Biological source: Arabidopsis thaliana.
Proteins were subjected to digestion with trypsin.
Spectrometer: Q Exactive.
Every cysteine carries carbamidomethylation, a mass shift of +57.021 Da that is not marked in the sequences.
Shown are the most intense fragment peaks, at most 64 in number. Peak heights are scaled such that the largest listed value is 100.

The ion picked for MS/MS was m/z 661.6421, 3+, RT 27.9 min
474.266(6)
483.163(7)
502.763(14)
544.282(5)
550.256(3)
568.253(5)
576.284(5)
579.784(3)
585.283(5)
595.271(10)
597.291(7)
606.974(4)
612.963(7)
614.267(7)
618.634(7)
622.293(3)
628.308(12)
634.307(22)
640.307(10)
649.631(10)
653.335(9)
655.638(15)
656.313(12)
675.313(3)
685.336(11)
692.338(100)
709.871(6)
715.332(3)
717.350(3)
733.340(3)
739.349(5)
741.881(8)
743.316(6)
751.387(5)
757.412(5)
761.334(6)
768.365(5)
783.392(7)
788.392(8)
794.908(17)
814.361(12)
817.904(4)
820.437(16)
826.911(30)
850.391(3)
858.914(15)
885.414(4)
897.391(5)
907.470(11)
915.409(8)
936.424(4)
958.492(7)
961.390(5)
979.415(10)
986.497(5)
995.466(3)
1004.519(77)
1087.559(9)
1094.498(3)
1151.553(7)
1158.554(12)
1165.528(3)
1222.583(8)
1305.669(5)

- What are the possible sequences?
  EHSM[+15.9949]IFAM[+15.9949]PSKPGEFSR
Reliability: 99%

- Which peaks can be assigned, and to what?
  692.338 (y6+), 820.437 (y7+), 907.470 (y8+), 1004.519 (y9+), 502.763 (y9++), 1151.553 (y10+), 576.284 (y10++), 1222.583 (y11+), 685.336 (y12++), 741.881 (y13++), 858.914 (y15++), 618.634 (y16+++), 614.267 (b5+), 761.334 (b6+), 979.415 (b8+), 675.313 (y6-NH3+), 986.497 (y9-H2O+), 1087.559 (y10-CH4SO+), 544.282 (y10-CH4SO++), 1305.669 (y12-CH4SO+), 653.335 (y12-CH4SO++), 826.911 (y15-CH4SO++), 850.391 (y15-NH3++), 483.163 (b4-H2O+), 743.316 (b6-H2O+), 814.361 (b7-H2O+), 915.409 (b8-CH4SO+), 961.390 (b8-H2O+), 733.340 (a6+), 655.638 (p-H2O+++)